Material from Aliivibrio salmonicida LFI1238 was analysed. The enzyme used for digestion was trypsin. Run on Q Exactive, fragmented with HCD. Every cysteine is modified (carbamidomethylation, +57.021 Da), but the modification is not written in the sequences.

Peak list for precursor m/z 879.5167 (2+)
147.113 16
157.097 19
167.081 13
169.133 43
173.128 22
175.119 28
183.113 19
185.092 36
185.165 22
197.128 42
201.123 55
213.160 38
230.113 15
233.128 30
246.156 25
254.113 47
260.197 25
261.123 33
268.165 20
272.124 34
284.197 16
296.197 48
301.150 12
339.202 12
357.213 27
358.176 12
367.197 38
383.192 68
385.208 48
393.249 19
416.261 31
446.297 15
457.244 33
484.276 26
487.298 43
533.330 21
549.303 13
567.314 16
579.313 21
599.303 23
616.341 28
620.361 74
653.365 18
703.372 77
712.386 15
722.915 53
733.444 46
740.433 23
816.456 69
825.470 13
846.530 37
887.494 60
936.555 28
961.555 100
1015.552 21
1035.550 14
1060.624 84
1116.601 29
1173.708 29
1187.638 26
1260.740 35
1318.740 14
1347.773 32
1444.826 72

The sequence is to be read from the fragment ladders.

The precursor at m/z 879.5167, charge 2+, has a neutral mass of 1757.019 Da.

y-ion series, C-terminus onward, starting at 19.018 (water plus a proton):
y1 147.113: +128.095 = K
y2 260.197: +113.084 = L/I
y4 446.297: +186.100 = tentatively S + V, order unknown
y5 533.330: +87.033 = S
y6 620.361: +87.031 = S
y7 733.444: +113.083 = L/I
y8 846.530: +113.086 = L/I
y9 961.555: +115.025 = D
y10 1060.624: +99.069 = V
y11 1173.708: +113.084 = L/I
y12 1260.740: +87.032 = S
y13 1347.773: +87.033 = S
y14 1444.826: +97.053 = P
From the last y ion up to MH+: 313.20 = a gap that this step does not resolve

From these steps alone: (313.20 Da)PSSLVDLLSS(186.100 Da)LK. I and L are not distinguished.

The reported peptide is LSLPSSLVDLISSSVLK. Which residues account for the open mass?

313.20 Da is LSL, whose residues add up to 313.200.
186.100 Da is SV, whose residues add up to 186.100.
Total: 1757.019 Da calculated, 1757.019 Da from the precursor.

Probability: 99%
Peak identities: 147.113: y1; 260.197: y2; 446.297: y4; 533.330: y5; 620.361: y6; 733.444: y7; 846.530: y8; 961.555: y9; 1060.624: y10; 1173.708: y11; 1260.740: y12; 1347.773: y13; 1444.826: y14; 722.915: y14^2; 201.123: b2; 183.113: b2-18; 296.197: b3-18; 393.249: b4-18; 567.314: b6-18; 173.128: a2; 254.113: int. PSS-18; 272.124: int. PSS; 385.208: int. SLPS; 484.276: int. PSSLV; 599.303: int. PSSLVD